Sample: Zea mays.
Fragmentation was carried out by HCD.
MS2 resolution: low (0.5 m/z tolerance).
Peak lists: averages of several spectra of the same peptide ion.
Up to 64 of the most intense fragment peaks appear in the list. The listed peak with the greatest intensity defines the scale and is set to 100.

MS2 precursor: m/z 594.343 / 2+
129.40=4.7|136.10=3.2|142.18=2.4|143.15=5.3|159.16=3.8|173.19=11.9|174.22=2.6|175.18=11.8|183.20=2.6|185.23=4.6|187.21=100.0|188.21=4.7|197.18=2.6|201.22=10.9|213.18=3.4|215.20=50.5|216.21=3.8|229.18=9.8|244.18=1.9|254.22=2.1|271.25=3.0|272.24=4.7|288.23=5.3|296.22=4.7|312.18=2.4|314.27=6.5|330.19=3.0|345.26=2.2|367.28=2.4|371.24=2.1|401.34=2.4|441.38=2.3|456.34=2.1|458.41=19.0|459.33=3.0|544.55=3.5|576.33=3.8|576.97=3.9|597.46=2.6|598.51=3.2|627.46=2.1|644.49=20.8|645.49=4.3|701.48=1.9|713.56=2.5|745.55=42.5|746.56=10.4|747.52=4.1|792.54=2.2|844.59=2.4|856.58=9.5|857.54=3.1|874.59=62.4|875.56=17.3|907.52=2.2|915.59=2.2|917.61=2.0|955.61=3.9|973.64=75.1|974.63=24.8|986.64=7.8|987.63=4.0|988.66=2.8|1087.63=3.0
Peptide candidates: {"TLVETWGLIR": "99%"}
PTMs: none; Chemical formula: C55H90N14O15; Monoisotopic mass: 1186.6710 Da; Bonds covered: 8 of 9
Matched peaks: imm. W at 159.16 | y1+ at 175.18 | a2+ at 187.21 | b2-H2O+ at 197.18 | b2+ at 215.20 | y2-NH3+ at 271.25 | y2+ at 288.23 | b3-H2O+ at 296.22 | b3+ at 314.27 | y3+ at 401.34 | y4-NH3+ at 441.38 | y4+ at 458.41 | y4+ isotope at 459.33 | y5-NH3+ at 627.46 | y5+ at 644.49 | y5+ isotope at 645.49 | y6+ at 745.55 | y6+ isotope at 746.56 | y7-H2O+ at 856.58 | y7+ at 874.59 | y7+ isotope at 875.56 | y8-H2O+ at 955.61 | y8+ at 973.64 | y8+ isotope at 974.63